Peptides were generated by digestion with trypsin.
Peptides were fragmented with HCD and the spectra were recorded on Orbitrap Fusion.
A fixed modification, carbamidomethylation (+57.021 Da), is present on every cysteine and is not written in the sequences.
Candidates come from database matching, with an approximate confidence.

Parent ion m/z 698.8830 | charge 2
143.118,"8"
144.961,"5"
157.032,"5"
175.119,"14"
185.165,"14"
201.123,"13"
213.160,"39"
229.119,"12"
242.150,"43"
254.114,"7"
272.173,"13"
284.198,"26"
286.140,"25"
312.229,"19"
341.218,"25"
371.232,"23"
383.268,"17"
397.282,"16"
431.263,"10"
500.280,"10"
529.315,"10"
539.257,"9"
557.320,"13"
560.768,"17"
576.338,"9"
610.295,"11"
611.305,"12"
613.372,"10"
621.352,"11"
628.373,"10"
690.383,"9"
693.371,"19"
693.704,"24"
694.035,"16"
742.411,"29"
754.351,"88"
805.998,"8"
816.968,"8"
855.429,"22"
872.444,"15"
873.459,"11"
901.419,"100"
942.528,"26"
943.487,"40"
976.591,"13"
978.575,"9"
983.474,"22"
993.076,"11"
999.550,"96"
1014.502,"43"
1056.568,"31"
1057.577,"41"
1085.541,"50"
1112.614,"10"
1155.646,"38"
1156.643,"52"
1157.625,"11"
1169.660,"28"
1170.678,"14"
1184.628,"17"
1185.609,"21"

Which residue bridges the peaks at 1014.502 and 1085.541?
The two peaks differ by 71.039; this matches alanine (A), residue mass 71.037.

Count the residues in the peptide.
It has 13 residues.

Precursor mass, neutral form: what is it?
That works out to 1395.751 Da: (m/z − 1.00728) × 2.

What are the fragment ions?
175.12,y1
185.17,a2
213.16,b2
284.20,LVA internal
312.23,b3
383.27,b4
397.28,LVAL internal
431.26,VALF internal
539.26,y4
610.30,y5
754.35,y7
901.42,y8
1014.50,y9
1085.54,y10

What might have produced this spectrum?
VLVALFGSASNYR 99%
Probable second peptide in the scan: VEGIGSIEIEVPR (2+), giving b2 229.12, y2 272.17, b3 286.14, y4 500.28, y5 613.37, y6 742.41, y8 942.53, y9 999.55, y11 1169.66